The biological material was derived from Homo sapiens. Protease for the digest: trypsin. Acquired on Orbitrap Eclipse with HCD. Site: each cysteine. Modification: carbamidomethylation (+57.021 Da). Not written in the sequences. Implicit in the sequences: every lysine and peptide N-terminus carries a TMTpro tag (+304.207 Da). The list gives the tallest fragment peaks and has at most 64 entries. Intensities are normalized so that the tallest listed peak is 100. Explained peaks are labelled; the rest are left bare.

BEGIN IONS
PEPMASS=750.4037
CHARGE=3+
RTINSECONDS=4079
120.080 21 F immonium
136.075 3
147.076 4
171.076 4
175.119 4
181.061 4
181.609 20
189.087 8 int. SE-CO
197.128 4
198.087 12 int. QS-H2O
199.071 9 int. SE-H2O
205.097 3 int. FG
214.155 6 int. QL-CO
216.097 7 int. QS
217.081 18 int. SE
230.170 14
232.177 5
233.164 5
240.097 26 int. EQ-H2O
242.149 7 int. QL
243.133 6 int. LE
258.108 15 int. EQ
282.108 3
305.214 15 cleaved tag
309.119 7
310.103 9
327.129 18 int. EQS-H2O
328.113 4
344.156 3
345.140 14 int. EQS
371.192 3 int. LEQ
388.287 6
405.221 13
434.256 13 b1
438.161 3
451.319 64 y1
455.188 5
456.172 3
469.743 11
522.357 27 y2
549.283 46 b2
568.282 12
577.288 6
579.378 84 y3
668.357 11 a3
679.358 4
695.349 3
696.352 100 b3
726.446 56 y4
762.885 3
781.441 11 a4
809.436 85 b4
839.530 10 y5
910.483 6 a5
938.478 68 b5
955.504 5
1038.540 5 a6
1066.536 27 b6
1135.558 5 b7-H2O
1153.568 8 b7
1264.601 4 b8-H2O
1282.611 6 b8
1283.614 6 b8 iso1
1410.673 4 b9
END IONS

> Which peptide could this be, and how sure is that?
- EDFLEQSEQLFGAK, probability 99%

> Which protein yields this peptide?
Alpha-2-antiplasmin (SERPINF2, P08697), residues 176 to 189.

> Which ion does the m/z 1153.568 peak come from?
Assignment for m/z 1153.568: b7, i.e. the first 7 residues (EDFLEQS), charge 1+.

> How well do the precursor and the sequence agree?
Referenced to the computed m/z of 750.4030, the error is +0.9 ppm.

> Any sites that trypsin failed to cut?
None.